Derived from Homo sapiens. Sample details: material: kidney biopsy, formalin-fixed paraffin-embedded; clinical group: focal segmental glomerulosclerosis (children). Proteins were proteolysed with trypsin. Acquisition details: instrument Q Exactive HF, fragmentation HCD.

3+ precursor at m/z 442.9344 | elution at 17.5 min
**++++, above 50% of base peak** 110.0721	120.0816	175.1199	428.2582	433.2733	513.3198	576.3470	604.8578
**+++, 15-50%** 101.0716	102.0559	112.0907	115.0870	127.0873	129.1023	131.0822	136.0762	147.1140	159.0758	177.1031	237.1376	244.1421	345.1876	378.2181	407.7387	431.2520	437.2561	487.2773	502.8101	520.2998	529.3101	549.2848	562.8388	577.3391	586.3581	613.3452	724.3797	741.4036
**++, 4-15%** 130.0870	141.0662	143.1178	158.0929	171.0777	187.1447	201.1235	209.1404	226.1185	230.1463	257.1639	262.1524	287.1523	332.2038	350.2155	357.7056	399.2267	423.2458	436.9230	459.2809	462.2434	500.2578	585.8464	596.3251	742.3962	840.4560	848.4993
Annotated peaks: y1 +R (175.1199) | y4 +PQI (513.3198) | y4^2 (257.1639) | y7^2 +PVR (433.2733) | b2 +TG (159.0758) | b4 +FR (462.2434) | b7^2 +PVR (407.7387) | b9^2 +PQ (520.2998) | y1-NH3 (158.0929) | y7-NH3 (848.4993) | y8-NH3^2 (502.8101) | y9-NH3^2 (576.3470) | y10-NH3^2 (604.8578) | b2-H2O (141.0662) | b7-NH3^2 (399.2267) | a2 (131.0822) | parent-H2O^3 (436.9230) | parent-NH3^3 (437.2561) | internal PQ (226.1185) | imm Q (101.0716) | imm F (120.0816)
Sequence: TGFRPVRPQIR
Confidence: 99%
Modifications: none
Elemental formula: C59H99N21O14
Mass error: +10.0 ppm
Explained intensity: 45%
Backbone bonds with an ion: 5 of 10
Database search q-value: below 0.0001
Order taken from the database: T1-G2, F3-R4, P5-R7, P8-Q9